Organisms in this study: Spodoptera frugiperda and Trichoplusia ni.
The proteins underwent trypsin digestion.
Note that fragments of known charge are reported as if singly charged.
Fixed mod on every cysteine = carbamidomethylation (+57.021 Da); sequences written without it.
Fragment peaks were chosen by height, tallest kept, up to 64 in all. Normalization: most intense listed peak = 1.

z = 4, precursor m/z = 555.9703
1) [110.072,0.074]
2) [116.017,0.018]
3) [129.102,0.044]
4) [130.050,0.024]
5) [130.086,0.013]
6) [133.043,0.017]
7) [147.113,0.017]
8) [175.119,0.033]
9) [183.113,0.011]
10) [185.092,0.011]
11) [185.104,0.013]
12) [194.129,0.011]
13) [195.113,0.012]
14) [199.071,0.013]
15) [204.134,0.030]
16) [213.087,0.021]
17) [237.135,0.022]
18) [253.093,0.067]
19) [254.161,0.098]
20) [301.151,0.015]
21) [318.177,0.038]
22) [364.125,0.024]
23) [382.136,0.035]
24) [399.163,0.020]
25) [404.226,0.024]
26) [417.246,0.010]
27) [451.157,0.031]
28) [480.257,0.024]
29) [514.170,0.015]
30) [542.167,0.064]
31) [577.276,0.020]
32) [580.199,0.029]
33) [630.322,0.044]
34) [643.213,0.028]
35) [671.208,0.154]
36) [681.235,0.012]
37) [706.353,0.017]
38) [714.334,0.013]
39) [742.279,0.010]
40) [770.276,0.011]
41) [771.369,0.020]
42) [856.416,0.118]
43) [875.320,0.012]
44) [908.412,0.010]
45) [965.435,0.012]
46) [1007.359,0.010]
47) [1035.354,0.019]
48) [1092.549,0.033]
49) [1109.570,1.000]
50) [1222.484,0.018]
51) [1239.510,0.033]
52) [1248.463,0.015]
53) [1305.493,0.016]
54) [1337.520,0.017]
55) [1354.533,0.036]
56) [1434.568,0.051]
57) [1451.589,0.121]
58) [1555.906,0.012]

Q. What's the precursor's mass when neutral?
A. 2219.852 Da, calculated as (m/z − 1.00728) × 4.

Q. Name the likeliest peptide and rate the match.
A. HDECEVPDCNGHGHCVNGK - 99%

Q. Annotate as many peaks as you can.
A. b5 at 671.21, y13 at 1451.59, imm. H at 110.07, b2 at 253.09, b4 at 542.17, y13-NH3 at 1434.57, y1-H2O at 129.10, y3 at 318.18, y12 at 1354.53, b3 at 382.14, y11 at 1239.51, y2 at 204.13, a5 at 643.21, b3-H2O at 364.13, y5 at 577.28, y11-NH3 at 1222.48, y1 at 147.11, y12-NH3 at 1337.52, imm. C(cam) at 133.04, a4 at 514.17, y3-NH3 at 301.15, y1-NH3 at 130.09, y6 at 714.33, y9 at 965.44, b6 at 770.28, y8 at 908.41, a6 at 742.28, y4 at 417.25

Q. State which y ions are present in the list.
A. y1, y2, y3, y4, y5, y6, y8, y9, y11, y12 and y13.